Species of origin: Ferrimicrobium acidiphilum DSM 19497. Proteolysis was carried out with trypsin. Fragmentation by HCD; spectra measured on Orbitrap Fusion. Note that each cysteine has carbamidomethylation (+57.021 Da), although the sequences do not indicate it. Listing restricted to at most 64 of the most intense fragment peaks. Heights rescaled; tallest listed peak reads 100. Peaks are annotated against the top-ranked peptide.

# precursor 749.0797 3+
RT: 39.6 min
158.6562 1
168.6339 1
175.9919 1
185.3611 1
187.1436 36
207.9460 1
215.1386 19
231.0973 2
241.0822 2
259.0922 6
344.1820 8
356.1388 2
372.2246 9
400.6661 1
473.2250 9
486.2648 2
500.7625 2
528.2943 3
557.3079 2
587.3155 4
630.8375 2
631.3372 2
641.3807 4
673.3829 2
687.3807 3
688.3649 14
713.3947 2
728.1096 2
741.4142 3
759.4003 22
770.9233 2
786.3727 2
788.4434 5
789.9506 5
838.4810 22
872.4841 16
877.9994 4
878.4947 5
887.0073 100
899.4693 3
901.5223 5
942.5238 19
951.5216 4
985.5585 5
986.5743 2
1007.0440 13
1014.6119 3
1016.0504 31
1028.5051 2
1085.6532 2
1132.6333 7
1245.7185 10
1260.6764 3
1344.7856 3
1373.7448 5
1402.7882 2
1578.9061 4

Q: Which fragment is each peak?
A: 187.1436 (a2), 215.1386 (b2), 231.0973 (int(EE-CO)), 241.0822 (int(EE-H2O)), 259.0922 (int(EE)), 344.1820 (b3), 372.2246 (y3), 473.2250 (b4), 486.2648 (y4), 500.7625 (b9^2), 528.2943 (int(PPPHV)), 557.3079 (b10^2), 587.3155 (y5), 630.8375 (b11^2), 631.3372 (b11^2 M+1), 641.3807 (int(PPPHVI)), 687.3807 (b12^2), 688.3649 (y6), 741.4142 (y13^2), 759.4003 (y7), 789.9506 (y14^2), 838.4810 (y15^2), 872.4841 (y8), 877.9994 (y16-H2O^2), 878.4947 (y16-NH3^2), 887.0073 (y16^2), 942.5238 (y17-H2O^2), 951.5216 (y17^2), 985.5585 (y9), 1007.0440 (y18-H2O^2), 1016.0504 (y18^2), 1132.6333 (y10), 1245.7185 (y11), 1260.6764 (b11), 1344.7856 (y12), 1373.7448 (b12), 1578.9061 (y14)

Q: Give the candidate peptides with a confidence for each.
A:
1. TLEEPPPHVIFILATTNPQK (confidence 0.99)

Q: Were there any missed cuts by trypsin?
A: No, none.

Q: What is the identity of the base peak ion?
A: Ion y16^2 is the peak at m/z 887.0073: the last 16 residues (PPPHVIFILATTNPQK), charge 2+.

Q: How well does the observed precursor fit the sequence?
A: m/z (calc) = 749.0791; error = +0.8 ppm.